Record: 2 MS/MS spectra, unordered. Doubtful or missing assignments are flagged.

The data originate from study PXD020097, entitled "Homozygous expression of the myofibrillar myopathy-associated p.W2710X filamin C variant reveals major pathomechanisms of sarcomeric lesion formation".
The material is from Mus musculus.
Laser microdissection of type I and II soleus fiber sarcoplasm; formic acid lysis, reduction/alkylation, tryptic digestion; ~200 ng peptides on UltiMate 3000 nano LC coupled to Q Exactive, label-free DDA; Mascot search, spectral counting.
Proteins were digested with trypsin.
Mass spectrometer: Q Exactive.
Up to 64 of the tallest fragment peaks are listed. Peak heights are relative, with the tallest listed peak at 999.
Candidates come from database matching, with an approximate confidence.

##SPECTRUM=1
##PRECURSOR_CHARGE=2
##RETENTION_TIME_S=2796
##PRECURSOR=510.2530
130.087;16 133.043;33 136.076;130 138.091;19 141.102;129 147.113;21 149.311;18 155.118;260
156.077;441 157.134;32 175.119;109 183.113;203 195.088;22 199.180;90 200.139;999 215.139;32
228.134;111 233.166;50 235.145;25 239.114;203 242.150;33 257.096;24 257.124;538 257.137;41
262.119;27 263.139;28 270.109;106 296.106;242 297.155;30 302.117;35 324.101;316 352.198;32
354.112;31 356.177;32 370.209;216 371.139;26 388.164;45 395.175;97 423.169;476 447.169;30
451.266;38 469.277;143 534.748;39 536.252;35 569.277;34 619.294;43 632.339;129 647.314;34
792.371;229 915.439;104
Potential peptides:
- NIC[+57.0215]YVITH (likely, 75%)
- NLC[+57.0215]YVITH (long shot, 25%)
Precursor neutral mass: 1018.491 Da
Peak annotations for the leading candidate: y1 at 156.077 | y2 at 257.124 | y3 at 370.209 | y4 at 469.277 | y4²⁺ at 235.145 | y5 at 632.339 | y6 at 792.371 | b2 at 228.134 | b3 at 388.164 | y2-H2O at 239.114 | y3-H2O at 352.198 | y4-H2O at 451.266 | b3-NH3 at 371.139 | a2 at 200.139 | internal IT at 215.139 | internal YV at 263.139 | internal C[+57.0215]Y-CO at 296.106 | internal C[+57.0215]Y at 324.101 | internal C[+57.0215]YV at 423.169 | internal IC[+57.0215]YV at 536.252 | imm C(cam) at 133.043 | imm Y at 136.076

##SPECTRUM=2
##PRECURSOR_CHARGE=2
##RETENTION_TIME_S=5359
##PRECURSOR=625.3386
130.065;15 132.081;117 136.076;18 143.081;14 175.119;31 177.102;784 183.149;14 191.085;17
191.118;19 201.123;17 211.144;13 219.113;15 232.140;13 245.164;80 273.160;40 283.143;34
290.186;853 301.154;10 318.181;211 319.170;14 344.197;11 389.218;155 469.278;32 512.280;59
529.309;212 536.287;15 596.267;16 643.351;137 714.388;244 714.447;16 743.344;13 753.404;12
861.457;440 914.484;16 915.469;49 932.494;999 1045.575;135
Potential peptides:
- [+57.0215]-FLAFANPLSGR (likely, 75%)
- another sequence or form (long shot, 25%)
Precursor neutral mass: 1248.663 Da
Peak annotations: y1 at 175.119 | y2 at 232.140 | y3 at 319.170 | y5 at 529.309 | y6 at 643.351 | y7 at 714.388 | y8 at 861.457 | y9 at 932.494 | y10 at 1045.575 | b2 at 318.181 | b3 at 389.218 | b4 at 536.287 | y5-NH3 at 512.280 | y9-NH3 at 915.469 | b8-NH3 at 914.484 | a1 at 177.102 | a2 at 290.186 | internal PL-CO at 183.149 | internal AF-CO at 191.118 | internal LS at 201.123 | internal PL at 211.144 | internal AF at 219.113